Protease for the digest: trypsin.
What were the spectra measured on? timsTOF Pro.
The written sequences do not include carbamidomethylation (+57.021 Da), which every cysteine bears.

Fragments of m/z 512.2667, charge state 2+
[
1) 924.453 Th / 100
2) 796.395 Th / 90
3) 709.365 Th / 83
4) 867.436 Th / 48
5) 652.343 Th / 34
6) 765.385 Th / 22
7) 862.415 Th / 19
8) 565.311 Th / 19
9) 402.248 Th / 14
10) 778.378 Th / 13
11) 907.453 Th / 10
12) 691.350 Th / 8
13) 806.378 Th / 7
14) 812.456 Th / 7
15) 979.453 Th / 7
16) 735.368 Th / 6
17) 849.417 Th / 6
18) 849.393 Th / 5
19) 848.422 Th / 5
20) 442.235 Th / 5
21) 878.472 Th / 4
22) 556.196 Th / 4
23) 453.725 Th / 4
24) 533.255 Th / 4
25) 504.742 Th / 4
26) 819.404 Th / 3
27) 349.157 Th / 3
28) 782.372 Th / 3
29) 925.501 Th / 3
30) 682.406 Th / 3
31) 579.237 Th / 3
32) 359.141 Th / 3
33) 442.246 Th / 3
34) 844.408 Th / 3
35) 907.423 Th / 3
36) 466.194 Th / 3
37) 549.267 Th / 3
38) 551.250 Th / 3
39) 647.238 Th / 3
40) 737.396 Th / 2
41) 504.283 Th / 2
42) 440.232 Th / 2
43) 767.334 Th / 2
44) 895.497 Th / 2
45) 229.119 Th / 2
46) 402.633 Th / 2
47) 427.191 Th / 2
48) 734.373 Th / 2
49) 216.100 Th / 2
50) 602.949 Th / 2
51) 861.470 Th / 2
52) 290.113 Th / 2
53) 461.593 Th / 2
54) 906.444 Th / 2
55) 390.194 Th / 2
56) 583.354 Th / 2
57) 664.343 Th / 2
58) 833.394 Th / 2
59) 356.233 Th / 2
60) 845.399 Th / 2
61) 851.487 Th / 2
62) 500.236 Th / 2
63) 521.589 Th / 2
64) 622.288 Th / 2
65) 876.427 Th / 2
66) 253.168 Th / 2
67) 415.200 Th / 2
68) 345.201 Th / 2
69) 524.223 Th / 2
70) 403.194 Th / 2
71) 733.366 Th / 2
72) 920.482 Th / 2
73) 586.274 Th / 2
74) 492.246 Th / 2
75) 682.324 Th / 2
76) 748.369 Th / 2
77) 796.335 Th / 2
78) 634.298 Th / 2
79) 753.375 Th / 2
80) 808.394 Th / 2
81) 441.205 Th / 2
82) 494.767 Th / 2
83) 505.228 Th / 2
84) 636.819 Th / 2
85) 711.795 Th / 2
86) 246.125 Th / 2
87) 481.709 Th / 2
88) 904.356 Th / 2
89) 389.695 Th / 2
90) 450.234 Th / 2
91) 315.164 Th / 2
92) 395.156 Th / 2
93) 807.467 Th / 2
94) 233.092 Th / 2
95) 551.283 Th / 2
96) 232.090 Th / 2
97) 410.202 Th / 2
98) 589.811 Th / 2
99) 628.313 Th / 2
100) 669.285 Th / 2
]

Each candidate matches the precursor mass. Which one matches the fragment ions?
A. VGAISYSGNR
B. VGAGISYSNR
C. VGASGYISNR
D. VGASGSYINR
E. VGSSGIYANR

D: VGASGSYINR. Matched b and y ions by option: 5 for A, 5 for B, 8 for C, 11 for D and 5 for E.

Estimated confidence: confident
Fragment ions: y3 = 402.248, y4 = 565.311, y5 = 652.343, y6 = 709.365, y7 = 796.395, y8 = 867.436, y9 = 924.453, b4 = 315.164, b7 = 622.288, b8 = 735.368, b9 = 849.417, y6-H2O = 691.350, y7-H2O = 778.378, y7-H2O(2+) = 389.695, y7-NH3(2+) = 390.194, y9-H2O = 906.444, y9-NH3 = 907.423, y9-H2O(2+) = 453.725, b6-H2O = 441.205, int. GAS = 216.100, int. SGSY = 395.156